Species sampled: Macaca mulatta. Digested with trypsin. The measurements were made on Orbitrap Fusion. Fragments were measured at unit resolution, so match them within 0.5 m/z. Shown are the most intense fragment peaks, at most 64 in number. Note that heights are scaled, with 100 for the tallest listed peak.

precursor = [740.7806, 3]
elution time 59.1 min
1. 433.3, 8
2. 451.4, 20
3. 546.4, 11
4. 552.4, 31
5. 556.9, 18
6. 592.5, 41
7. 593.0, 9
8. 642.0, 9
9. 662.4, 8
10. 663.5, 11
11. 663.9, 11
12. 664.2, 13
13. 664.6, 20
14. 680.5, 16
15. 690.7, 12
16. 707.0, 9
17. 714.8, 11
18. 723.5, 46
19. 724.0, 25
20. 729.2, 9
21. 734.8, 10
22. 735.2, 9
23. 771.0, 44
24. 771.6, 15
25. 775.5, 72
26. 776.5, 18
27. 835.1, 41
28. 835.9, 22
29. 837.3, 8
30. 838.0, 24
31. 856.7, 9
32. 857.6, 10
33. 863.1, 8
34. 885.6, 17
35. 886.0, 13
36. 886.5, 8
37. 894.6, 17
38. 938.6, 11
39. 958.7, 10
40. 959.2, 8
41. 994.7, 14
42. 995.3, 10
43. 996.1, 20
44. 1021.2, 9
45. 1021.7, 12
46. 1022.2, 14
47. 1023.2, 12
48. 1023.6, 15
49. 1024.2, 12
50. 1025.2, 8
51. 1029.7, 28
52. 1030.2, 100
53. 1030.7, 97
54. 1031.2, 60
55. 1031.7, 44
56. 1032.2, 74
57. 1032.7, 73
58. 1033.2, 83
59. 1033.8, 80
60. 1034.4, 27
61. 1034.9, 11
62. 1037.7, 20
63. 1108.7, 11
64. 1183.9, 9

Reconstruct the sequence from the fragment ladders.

The neutral mass calculated from the precursor m/z 740.7806 and charge 3+ is 2219.320 Da.

y ladder as read from the C-terminus, with water plus a proton (19.018) as the base:
y1 451.4: +432.4 = K(+304.21)
y2 552.4: +101.0 = T
y3 680.5: +128.1 = Q
y5 1183.9: +503.4 = a gap that fits A + K(+304.21) (order open)
Mass difference, last y ion to MH+: 1036.4 = an open gap

For the b series, read from the N-terminus and start from a proton (1.007):
b1 433.3: +432.3 = Q with the terminal +304.21
b2 546.4: +113.1 = L/I
b4 775.5: +229.1 = a gap that fits D + N, or Q + T (order open)
b5 938.6: +163.1 = Y
b6 1037.7: +99.1 = V
b7 1108.7: +71.0 = A

Given the precursor mass, the b ion at 1108.7 and the y ion at 680.5 break bonds that are 432.1 apart: K(+304.21)

What the steps support is [+304.2071]-QL[229.1 Da]YVAK[+304.2071]QTK[+304.2071]; they leave the rest open. I and L are not distinguished.

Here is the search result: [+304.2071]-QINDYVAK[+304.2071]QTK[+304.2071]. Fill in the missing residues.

- ND: calculated 229.070, observed 229.1
Total: 2219.310 Da calculated, 2219.320 Da from the precursor.

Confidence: 0.99
Peak labels:
m/z 433.3: b1
m/z 451.4: y1
m/z 546.4: b2
m/z 552.4: y2
m/z 592.5: y5++
m/z 642.0: y6++
m/z 662.4: y3-H2O
m/z 663.5: y3-NH3
m/z 680.5: y3
m/z 723.5: y7++
m/z 771.0: b8++
m/z 775.5: b4
m/z 776.5: b4 isotope
m/z 835.1: b9++
m/z 838.0: y9++
m/z 885.6: b10++ or y10-H2O++
m/z 894.6: y10++
m/z 938.6: b5
m/z 1037.7: b6
m/z 1108.7: b7
m/z 1183.9: y5